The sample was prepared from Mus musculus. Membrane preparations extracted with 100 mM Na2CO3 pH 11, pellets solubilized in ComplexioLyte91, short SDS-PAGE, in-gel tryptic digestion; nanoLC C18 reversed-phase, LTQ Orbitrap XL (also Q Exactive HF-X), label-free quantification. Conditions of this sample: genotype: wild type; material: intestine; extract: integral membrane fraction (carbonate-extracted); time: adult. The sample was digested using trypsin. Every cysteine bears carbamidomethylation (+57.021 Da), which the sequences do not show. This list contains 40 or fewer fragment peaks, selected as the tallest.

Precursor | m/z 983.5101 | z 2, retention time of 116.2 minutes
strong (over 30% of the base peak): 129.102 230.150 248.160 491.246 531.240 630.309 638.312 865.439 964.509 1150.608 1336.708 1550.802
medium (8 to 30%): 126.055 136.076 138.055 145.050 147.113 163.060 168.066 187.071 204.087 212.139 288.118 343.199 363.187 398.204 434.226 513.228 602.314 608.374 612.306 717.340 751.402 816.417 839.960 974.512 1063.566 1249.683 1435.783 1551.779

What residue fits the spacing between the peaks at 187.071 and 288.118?
Gap: 101.047 | Match: threonine (T) | Residue mass: 101.048

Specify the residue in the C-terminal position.
The residue is lysine (K).

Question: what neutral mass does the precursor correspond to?
It is 1965.006 Da, since (m/z − 1.00728) × 2 gives that value.

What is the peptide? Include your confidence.
DATKDVSVSVVNIFGADTK - 99%

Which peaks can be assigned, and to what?
129.102 [y1-H2O]; 147.113 [y1]; 187.071 [b2]; 230.150 [y2-H2O]; 248.160 [y2]; 288.118 [b3]; 343.199 [int KDV]; 363.187 [y3]; 398.204 [b4-H2O]; 434.226 [y4]; 491.246 [y5]; 513.228 [b5-H2O]; 531.240 [b5]; 602.314 [a6]; 630.309 [b6]; 638.312 [y6]; 717.340 [b7]; 751.402 [y7]; 839.960 [y16 2+]; 865.439 [y8]; 964.509 [y9]; 974.512 [prec-H2O 2+]; 1150.608 [y11]; 1249.683 [y12]; 1336.708 [y13]; 1435.783 [y14]; 1550.802 [y15]

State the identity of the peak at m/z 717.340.
m/z 717.340: b7, the first 7 residues (DATKDVS), charge 1+.

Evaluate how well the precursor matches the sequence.
The expected m/z is 983.5100, making the error +0.1 ppm.

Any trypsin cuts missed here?
1 (after K4).

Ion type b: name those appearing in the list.
b2, b3, b5, b6 and b7.